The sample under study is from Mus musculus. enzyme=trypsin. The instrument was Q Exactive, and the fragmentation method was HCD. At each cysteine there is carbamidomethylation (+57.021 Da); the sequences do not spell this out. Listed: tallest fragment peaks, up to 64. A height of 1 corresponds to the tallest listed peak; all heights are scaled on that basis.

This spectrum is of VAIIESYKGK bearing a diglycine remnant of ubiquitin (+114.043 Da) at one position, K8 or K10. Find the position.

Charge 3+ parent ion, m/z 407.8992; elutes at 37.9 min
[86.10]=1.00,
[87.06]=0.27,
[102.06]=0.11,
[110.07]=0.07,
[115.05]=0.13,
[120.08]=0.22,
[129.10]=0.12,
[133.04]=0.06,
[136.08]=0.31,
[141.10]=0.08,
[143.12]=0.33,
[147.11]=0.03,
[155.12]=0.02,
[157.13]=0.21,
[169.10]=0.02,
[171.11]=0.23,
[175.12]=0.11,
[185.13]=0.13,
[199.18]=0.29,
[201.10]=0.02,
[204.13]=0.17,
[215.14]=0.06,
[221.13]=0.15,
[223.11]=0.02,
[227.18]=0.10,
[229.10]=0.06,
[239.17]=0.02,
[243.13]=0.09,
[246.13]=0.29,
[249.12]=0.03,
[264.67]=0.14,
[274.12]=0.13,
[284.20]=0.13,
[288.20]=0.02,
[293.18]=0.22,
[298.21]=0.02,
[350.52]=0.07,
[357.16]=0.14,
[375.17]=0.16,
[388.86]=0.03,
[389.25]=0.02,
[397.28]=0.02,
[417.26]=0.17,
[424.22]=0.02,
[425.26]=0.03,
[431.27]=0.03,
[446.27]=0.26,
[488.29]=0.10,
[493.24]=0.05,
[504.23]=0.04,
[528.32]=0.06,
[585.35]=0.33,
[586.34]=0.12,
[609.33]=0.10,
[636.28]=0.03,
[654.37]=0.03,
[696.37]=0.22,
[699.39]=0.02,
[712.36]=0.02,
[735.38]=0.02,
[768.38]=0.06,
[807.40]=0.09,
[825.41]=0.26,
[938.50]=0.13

The modification is located at K8, i.e. VAIIESYK(+114.04)GK. There is a fit between y1 at 147.11 and y2 at 204.13 and K8, and none between y1 at 147.11 and y2 at 204.13 and K10.

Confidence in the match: almost certain, 99%
Matched peaks:
147.11 → y1
204.13 → y2
446.27 → y3
609.33 → y4
696.37 → y5
825.41 → y6
938.50 → y7
171.11 → b2
284.20 → b3
397.28 → b4
129.10 → y1-H2O
807.40 → y6-H2O
143.12 → a2
157.13 → AI-CO internal
185.13 → AI internal
199.18 → II-CO internal
215.14 → IE-CO internal
227.18 → II internal
243.13 → IE internal
298.21 → AII internal
493.24 → SYK(+114.04) internal
86.10 → immonium L/I
102.06 → immonium E
136.08 → immonium Y